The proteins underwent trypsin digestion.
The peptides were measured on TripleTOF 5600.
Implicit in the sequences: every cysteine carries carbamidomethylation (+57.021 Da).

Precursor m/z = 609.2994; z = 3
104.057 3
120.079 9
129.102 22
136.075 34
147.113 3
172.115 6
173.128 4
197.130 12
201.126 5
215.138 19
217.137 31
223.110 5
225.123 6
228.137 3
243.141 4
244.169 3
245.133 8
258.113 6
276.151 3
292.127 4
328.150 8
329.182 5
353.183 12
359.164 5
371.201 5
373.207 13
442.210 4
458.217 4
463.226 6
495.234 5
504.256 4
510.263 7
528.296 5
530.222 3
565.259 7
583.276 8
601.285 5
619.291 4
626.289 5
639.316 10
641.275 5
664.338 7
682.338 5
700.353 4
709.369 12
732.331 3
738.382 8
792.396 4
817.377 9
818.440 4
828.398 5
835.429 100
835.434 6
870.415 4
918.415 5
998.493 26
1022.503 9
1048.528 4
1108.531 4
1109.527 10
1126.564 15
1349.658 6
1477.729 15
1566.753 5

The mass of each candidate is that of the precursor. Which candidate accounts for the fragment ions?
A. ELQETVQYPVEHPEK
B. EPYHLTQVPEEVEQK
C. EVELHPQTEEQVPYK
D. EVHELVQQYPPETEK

A, sequence ELQETVQYPVEHPEK. The b and y ions that match come to 13 for A, 1 for B, 2 for C and 5 for D.

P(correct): 90%
Labelled peaks: 835.429 (y7), 136.075 (imm. Y), 998.493 (y8), 129.102 (y1-H2O), 215.138 (a2), 1126.564 (y9), 373.207 (y3), 353.183 (b3-H2O), 197.130 (internal PV), 639.316 (y5), 1109.527 (y9-NH3), 583.276 (b5-H2O), 738.382 (y6), 510.263 (y4), 225.123 (b2-H2O), 1566.753 (y13-NH3), 828.398 (b7), 329.182 (internal TVQ), 601.285 (b5), 682.338 (b6-H2O), 792.396 (y13++), 292.127 (internal QY), 700.353 (b6), 1108.531 (y9-H2O), 147.113 (y1), 276.151 (y2)